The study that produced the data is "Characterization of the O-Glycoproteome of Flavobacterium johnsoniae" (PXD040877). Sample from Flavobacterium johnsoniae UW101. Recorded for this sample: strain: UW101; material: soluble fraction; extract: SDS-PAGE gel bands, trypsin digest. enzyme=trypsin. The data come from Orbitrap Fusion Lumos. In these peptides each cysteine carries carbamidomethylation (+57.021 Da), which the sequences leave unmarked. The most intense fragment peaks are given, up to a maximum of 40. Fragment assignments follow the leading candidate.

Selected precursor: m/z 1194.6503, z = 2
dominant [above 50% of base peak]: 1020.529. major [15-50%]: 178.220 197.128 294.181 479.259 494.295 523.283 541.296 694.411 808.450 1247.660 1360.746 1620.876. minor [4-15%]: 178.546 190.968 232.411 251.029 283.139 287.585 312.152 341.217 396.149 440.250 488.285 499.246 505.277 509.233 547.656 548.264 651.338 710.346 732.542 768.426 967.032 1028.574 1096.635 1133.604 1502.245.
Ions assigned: b(2) 197.128 | y(2) 294.181 | b(3) 312.152 | int(LLN) 341.217 | b(4) 440.250 | int(QVFL) 488.285 | y(4) 494.295 | b(5)-H2O 523.283 | b(5) 541.296 | b(6)-H2O 651.338 | y(6) 694.411 | b(7) 768.426 | y(7) 808.450 | y(9) 1020.529 | b(9) 1028.574 | y(10) 1133.604 | y(11) 1247.660 | y(12) 1360.746 | y(14) 1620.876
Rank 1: (+26.02)-IGDKTQVFLLNIPDNSLSLFK, probability 90%
PTMs: an acetaldehyde adduct on the N-terminus
Protein: Uncharacterized protein (Fjoh_0733, A5FLZ5)
Species: Flavobacterium johnsoniae